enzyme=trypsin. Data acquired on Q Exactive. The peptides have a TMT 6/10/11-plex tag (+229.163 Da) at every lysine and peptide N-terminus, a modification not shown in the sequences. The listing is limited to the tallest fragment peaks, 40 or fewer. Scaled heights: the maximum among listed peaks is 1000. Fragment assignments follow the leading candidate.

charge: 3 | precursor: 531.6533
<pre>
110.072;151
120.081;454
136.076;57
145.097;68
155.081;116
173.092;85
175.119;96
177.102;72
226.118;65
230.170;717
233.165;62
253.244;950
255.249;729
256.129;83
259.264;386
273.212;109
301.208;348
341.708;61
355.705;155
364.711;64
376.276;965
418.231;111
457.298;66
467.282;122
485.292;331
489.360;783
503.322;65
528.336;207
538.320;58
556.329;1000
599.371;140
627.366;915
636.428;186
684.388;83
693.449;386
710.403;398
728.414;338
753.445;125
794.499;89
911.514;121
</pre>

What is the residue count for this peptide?
It contains 12 residues.

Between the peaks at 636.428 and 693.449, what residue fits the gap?
The step is 57.021; glycine (G) has residue mass 57.021 and matches it.

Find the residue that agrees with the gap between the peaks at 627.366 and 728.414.
Taking the difference yields 101.048, in agreement with threonine (T), residue mass 101.048.

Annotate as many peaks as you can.
m/z 376.276: y(1)
m/z 489.360: y(2)
m/z 636.428: y(3)
m/z 693.449: y(4)
m/z 794.499: y(5)
m/z 301.208: b(1)
m/z 485.292: b(3)
m/z 556.329: b(4)
m/z 627.366: b(5)
m/z 728.414: b(6)
m/z 467.282: b(3)-H2O
m/z 538.320: b(4)-H2O
m/z 710.403: b(6)-H2O
m/z 273.212: a(1)
m/z 457.298: a(3)
m/z 528.336: a(4)
m/z 599.371: a(5)
m/z 145.097: int. AT-CO
m/z 155.081: int. AT-H2O
m/z 173.092: int. AT
m/z 256.129: int. PSA
m/z 120.081: immonium F
m/z 230.170: whole tag

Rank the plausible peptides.
APSAATATGFLK, probability 0.99